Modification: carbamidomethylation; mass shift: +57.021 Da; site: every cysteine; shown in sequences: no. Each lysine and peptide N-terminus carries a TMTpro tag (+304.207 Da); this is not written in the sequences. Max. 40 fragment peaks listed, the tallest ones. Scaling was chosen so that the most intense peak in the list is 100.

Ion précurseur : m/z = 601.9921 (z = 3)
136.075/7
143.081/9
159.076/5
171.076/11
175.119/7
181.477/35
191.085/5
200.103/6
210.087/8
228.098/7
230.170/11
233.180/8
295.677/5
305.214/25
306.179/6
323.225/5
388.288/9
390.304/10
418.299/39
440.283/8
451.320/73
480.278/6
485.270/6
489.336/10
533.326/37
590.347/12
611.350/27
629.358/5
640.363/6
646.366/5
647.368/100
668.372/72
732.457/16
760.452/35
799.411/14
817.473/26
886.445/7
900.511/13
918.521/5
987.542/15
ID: LN[Deamidated]GGLGTSMGCK
Probability correct: 99%
Other possibilities: -
Elemental formula: C63[13C]14H132N16[15N]4O24S2; Precursor mass error: +1.6 ppm; Share of listed intensity explained: 76%; Bond coverage: 11 of 11
Peak identities: y(1) +K at 451.320 | y(2) +C at 611.350 | y(2)²⁺ at 306.179 | y(3) +G at 668.372 | y(4) +M at 799.411 | y(5) +S at 886.445 | b(1) +L at 418.299 | b(2) +N[Deamidated] at 533.326 | b(3) +G at 590.347 | b(4) +G at 647.368 | b(5) +L at 760.452 | b(6) +G at 817.473 | b(7) +T at 918.521 | b(4)-H2O at 629.358 | b(7)-H2O at 900.511 | b(8)-H2O at 987.542 | a(1) at 390.304 | a(5) at 732.457 | internal-GT at 159.076 | intact tag at 305.214

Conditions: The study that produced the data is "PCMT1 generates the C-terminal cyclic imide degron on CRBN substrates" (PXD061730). Species in the dataset: Homo sapiens and Mus musculus. The sample: run type: fraction series; material: hippocampus; tmt channels: wild type and Crbn knockout mice (4 each); fraction: 14. Protein cleavage by trypsin. Which instrument and fragmentation? Orbitrap Eclipse and HCD.